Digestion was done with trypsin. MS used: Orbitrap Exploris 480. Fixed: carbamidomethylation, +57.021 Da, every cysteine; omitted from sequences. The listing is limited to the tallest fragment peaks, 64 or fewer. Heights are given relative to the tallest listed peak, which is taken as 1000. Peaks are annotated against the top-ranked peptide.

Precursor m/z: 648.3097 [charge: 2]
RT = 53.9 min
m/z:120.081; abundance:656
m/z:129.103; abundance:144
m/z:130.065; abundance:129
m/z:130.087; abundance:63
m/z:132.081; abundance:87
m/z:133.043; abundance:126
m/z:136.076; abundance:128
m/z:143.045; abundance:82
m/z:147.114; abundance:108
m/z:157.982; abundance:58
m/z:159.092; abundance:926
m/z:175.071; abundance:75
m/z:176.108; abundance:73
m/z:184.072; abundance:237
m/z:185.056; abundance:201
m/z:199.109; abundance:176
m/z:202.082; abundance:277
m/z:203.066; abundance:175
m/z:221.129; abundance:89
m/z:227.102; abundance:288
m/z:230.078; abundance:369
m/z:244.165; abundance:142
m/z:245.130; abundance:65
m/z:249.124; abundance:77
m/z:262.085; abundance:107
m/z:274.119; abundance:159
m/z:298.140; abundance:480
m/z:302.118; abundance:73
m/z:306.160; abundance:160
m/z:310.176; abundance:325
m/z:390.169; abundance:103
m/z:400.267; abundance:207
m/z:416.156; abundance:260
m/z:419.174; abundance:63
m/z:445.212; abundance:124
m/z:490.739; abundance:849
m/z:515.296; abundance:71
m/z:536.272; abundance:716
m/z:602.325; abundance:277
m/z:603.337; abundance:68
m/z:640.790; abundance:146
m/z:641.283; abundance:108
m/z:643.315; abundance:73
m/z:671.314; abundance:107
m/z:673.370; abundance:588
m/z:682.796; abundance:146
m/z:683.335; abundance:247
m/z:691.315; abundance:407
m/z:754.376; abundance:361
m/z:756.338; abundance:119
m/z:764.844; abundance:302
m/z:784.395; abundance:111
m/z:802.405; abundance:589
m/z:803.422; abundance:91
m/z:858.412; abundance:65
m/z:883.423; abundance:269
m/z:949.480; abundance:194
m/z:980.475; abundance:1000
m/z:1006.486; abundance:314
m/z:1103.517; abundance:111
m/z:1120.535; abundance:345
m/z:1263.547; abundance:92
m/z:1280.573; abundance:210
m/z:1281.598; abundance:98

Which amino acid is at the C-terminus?
The residue is lysine (K).

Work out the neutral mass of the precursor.
Neutral mass = 2 × (m/z − 1.00728) = 1294.605 Da.

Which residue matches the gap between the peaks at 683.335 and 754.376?
Gap 71.041: alanine (A), residue mass 71.037.

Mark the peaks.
{"Imm-F": 120.081, "y1-H2O": 129.103, "y1-NH3": 130.087, "Imm-Y": 136.076, "y1": 147.114, "a2": 175.071, "b2-H2O": 185.056, "b2": 203.066, "b3-H2O": 298.140, "y2": 310.176, "internal-PEY": 390.169, "internal-PEAF": 445.212, "y8++": 490.739, "y4": 536.272, "y5": 683.335, "y6": 754.376, "y7": 883.423, "y8": 980.475}

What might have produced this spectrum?
1. DSLPEAFPEYK (high, 99%)
Probable second peptide in the scan: NDWFTCNGFEASDRPK/3 at m/z 648.61, with b2 230.078, y2 244.165, y3 400.267, b3 416.156, y4 515.296, y5 602.325, y7 802.405, y8 949.480, y10 1120.535, y11 1280.573